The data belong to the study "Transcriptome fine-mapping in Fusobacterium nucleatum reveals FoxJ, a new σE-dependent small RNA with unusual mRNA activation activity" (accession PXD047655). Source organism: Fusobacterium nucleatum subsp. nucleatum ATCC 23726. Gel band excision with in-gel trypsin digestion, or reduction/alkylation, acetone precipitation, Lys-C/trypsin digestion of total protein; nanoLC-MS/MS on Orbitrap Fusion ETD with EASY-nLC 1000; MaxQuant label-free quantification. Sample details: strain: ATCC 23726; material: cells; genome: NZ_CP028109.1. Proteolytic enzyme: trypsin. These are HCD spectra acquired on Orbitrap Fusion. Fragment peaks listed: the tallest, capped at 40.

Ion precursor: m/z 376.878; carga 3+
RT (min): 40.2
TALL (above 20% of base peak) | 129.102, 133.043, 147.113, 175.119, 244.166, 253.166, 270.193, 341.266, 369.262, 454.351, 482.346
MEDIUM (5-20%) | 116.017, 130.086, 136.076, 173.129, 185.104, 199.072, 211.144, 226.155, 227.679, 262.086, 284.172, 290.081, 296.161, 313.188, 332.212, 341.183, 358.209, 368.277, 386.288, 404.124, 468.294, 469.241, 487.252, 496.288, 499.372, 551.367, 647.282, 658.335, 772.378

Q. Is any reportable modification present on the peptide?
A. Yes, it bears carbamidomethylation on C5.

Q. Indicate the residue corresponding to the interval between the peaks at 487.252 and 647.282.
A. The gap comes to 160.030. The residue that fits is cysteine (C) with carbamidomethylation, residue mass 160.031.

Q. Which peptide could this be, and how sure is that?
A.
#1 IRVIC[+57.0215]ENPK (99%)

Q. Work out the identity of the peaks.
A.
| m/z | ion |
|---|---|
| 147.11 | y_1 |
| 244.17 | y_2 |
| 358.21 | y_3 |
| 487.25 | y_4 |
| 647.28 | y_5 |
| 270.19 | b_2 |
| 369.26 | b_3 |
| 482.35 | b_4 |
| 129.10 | y_1-H2O |
| 130.09 | y_1-NH3 |
| 226.16 | y_2-H2O |
| 341.18 | y_3-NH3 |
| 469.24 | y_4-H2O |
| 253.17 | b_2-NH3 |
| 341.27 | a_3 |
| 454.35 | a_4 |
| 262.09 | internal C[+57.0215]E-CO |
| 290.08 | internal C[+57.0215]E |
| 404.12 | internal C[+57.0215]EN |
| 133.04 | C(cam) immonium |

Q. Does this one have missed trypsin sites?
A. 1, after R2.